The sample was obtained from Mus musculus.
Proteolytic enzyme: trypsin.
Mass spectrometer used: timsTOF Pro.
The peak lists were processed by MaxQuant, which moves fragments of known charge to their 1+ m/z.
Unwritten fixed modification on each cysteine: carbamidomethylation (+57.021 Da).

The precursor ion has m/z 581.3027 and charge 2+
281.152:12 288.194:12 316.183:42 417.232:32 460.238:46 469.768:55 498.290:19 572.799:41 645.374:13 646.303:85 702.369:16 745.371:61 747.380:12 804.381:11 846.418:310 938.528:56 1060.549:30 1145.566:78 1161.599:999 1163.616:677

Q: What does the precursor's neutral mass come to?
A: In daltons, 1160.591, from (m/z − 1.00728) × 2.

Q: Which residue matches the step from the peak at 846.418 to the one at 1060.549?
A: The separation is 214.131, consistent with lysine (K) with hydroxyisobutyrylation at residue mass 214.132.

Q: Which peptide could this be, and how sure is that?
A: TK[hydroxyisobutyryl]TVGEPESK
Certainty: highly likely, 90%

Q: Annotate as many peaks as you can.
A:
ion	m/z
p	1161.599
y8	846.418
y6	646.303
y7	745.371
y4	460.238
b2	316.183
b3	417.232
y9	1060.549
b4-18	498.290
b6	702.369
a2	288.194

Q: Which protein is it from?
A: Chloride channel protein ClC-Kb (Clcnkb, Q9WUB6), residues 185 to 194.